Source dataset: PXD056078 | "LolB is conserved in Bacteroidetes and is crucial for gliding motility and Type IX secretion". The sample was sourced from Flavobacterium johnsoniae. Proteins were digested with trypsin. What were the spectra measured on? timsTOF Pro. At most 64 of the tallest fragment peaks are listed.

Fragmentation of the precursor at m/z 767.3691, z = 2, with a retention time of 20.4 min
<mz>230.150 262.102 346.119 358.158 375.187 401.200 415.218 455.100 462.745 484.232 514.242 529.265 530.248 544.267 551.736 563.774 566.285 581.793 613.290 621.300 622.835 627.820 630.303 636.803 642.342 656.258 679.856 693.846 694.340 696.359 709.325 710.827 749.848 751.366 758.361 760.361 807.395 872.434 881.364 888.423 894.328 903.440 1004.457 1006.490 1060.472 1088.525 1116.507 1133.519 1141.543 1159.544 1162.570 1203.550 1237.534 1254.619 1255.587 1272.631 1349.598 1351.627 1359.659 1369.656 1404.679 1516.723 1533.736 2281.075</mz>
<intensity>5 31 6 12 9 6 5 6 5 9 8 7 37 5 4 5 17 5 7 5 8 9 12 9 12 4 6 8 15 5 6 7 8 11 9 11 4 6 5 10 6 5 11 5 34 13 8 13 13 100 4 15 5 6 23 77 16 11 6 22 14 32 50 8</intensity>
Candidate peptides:
1) IASEETKEGDVINE	very high
PTMs: none
Molecular formula: C63H104N16O28
Calculated mass: 1532.7206 Da
Order not shown by the fragments: S3-E4, K7-E8, G9-D10
Identified fragments:
1159.544  b11
1272.631  b12
530.248  b5
1060.472  b10
262.102  y2
1255.587  b12-NH3
1369.656  b13-NH3
1349.598  y12
1133.519  y10
1141.543  b11-H2O
358.158  y3-NH3
888.423  b8
627.820  b12-H2O^2
375.187  y3
758.361  p-H2O^2
693.846  b13^2
1116.507  y10-NH3
613.290  b6-H2O
710.827  y13^2
1254.619  b12-H2O
401.200  b4
903.440  y8
230.150  int. TK